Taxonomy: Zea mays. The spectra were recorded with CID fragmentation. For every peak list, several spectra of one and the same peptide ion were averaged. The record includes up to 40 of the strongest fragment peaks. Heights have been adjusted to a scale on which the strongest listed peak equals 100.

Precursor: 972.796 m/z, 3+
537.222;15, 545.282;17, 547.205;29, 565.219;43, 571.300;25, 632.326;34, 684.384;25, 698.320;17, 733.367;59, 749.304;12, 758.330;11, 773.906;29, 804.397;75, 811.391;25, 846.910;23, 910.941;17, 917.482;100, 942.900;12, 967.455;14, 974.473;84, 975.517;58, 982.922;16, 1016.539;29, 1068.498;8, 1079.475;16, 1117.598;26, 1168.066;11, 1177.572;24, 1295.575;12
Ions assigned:
* 917.482 = y9
* 804.397 = y8
* 733.367 = y7
* 565.219 = b6
* 632.326 = y6
* 1016.539 = y10
* 547.205 = b6-H2O
* 1117.598 = y11
* 811.391 = y17^2
* 846.910 = y18^2
* 545.282 = y5
* 910.941 = y20^2
* 537.222 = a6
* 1295.575 = b14
* 749.304 = b8
* 1168.066 = y25-NH3^2
Match: ADGSSFPSFSLGAASN(+0.98)GSSATVLATSAETPK (90%)
Calculated monoisotopic mass: 2915.3672 Da | Bonds covered: 12 of 30 | Residues whose order the peaks leave open: A1-F6, P7-S8, F9-L11, G12-A13, S15-A20, A27-K31